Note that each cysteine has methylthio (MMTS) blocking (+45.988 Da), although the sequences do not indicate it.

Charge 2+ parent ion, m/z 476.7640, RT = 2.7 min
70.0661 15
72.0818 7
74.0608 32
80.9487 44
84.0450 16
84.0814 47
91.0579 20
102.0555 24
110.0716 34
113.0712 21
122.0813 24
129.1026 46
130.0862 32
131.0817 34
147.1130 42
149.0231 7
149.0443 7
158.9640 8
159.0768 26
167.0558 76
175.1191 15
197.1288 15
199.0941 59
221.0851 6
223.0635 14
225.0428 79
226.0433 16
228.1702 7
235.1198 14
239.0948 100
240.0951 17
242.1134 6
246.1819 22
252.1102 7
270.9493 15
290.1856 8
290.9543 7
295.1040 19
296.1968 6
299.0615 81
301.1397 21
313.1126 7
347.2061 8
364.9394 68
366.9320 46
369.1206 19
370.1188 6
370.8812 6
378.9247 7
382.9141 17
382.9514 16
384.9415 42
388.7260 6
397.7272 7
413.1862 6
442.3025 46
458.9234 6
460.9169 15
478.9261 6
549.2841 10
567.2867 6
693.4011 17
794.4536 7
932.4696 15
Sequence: ASTGGHPVVK
Chance of being right: 99%
Molecular formula: C41H69N13O13 | Cleavages seen: 6 of 9 | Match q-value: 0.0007 | Protein's organism: Homo sapiens | Observed mass: 951.513 Da | Residues the ladder does not order: A1-S2, P7-V8
Peak assignments: imm. P at 70.0661, imm. V at 72.0818, imm. T at 74.0608, imm. K-NH3 at 84.0814, imm. H at 110.0716, y1-H2O at 129.1026, y1-NH3 at 130.0862, a2 at 131.0817, y1 at 147.1130, b2 at 159.0768, y2-H2O at 228.1702, b3-H2O at 242.1134, y2 at 246.1819, int. GGH at 252.1102, y5++ at 290.1856, int. PVV at 296.1968, y7++ at 347.2061, y8-H2O++ at 388.7260, y8++ at 397.7272, y4 at 442.3025, y7 at 693.4011, y8 at 794.4536

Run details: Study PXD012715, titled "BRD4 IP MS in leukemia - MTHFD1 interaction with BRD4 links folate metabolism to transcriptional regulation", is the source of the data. Organism: Homo sapiens. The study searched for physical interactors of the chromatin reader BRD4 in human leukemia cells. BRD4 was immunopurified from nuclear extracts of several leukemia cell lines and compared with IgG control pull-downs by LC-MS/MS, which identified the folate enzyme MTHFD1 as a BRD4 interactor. Conditions of this sample: material: nuclear extract of leukemia cells; extract: BRD4 immunopurification, on-bead digest. Protein cleavage by trypsin. The peptide ions were fragmented by HCD; the mass spectrometer was Q Exactive.